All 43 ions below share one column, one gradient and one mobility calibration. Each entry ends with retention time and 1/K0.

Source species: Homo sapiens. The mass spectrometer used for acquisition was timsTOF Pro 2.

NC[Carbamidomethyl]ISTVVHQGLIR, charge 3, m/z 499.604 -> 1/K0 0.834, RT 56.9 min
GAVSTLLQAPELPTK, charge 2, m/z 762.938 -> 1/K0 1.070, RT 75.3 min
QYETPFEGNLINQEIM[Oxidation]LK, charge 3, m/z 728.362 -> 1/K0 1.038, RT 85.1 min
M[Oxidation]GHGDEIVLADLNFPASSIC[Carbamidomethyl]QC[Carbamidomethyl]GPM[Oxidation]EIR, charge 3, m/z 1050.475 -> 1/K0 1.065, RT 85.7 min
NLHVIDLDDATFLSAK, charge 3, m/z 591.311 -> 1/K0 0.905, RT 81.2 min
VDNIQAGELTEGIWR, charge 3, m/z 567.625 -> 1/K0 0.854, RT 77.2 min
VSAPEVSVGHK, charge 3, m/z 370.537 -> 1/K0 0.732, RT 34.0 min
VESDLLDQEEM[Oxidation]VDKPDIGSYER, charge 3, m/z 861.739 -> 1/K0 0.983, RT 67.5 min
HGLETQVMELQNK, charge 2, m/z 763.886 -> 1/K0 1.060, RT 51.1 min
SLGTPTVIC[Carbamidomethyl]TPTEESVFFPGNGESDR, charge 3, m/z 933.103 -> 1/K0 1.012, RT 85.8 min
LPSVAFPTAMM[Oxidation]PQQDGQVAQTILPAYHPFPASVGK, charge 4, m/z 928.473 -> 1/K0 1.116, RT 93.3 min
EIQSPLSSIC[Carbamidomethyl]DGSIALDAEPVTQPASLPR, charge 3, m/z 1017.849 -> 1/K0 1.180, RT 92.5 min
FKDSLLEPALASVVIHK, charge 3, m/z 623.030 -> 1/K0 0.951, RT 77.2 min
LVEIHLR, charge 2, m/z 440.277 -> 1/K0 0.850, RT 47.4 min
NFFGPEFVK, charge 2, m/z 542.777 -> 1/K0 0.900, RT 69.9 min
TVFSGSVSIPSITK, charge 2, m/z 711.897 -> 1/K0 1.006, RT 73.7 min
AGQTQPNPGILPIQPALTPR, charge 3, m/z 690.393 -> 1/K0 1.018, RT 78.6 min
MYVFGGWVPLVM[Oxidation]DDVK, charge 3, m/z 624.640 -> 1/K0 0.927, RT 98.4 min
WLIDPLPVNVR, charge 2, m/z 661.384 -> 1/K0 0.957, RT 89.4 min
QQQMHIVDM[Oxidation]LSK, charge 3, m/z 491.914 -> 1/K0 0.830, RT 46.3 min
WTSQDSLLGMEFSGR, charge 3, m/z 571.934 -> 1/K0 0.885, RT 80.0 min
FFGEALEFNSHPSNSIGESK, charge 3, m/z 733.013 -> 1/K0 0.959, RT 68.8 min
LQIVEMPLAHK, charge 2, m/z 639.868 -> 1/K0 0.998, RT 62.3 min
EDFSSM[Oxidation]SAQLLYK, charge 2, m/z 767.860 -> 1/K0 1.072, RT 63.5 min
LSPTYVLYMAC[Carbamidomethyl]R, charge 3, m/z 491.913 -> 1/K0 0.807, RT 78.3 min
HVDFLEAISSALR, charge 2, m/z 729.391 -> 1/K0 1.046, RT 91.1 min
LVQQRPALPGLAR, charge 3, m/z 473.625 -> 1/K0 0.836, RT 52.5 min
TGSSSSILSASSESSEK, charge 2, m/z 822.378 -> 1/K0 1.067, RT 39.3 min
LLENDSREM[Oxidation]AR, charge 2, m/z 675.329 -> 1/K0 0.979, RT 59.3 min
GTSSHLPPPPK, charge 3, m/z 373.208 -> 1/K0 0.745, RT 28.0 min
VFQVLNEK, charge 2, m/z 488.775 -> 1/K0 0.860, RT 51.7 min
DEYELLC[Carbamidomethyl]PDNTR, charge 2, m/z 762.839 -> 1/K0 1.035, RT 62.3 min
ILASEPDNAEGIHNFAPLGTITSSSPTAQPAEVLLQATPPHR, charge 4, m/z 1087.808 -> 1/K0 1.039, RT 89.0 min
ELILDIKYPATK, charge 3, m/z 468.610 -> 1/K0 0.857, RT 68.2 min
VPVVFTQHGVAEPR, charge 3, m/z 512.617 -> 1/K0 0.917, RT 53.9 min
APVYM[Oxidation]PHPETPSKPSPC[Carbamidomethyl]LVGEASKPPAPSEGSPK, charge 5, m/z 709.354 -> 1/K0 1.065, RT 52.7 min
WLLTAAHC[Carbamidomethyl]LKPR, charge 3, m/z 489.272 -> 1/K0 0.852, RT 54.1 min
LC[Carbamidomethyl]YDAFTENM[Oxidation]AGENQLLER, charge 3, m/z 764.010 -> 1/K0 0.951, RT 73.6 min
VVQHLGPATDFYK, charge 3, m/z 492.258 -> 1/K0 0.798, RT 52.9 min
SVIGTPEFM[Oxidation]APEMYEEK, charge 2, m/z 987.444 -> 1/K0 1.174, RT 74.4 min
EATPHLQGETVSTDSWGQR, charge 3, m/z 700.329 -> 1/K0 0.942, RT 54.0 min
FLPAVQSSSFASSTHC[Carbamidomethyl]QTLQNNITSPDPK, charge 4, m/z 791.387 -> 1/K0 1.024, RT 68.5 min
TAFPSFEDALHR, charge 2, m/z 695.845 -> 1/K0 1.015, RT 66.9 min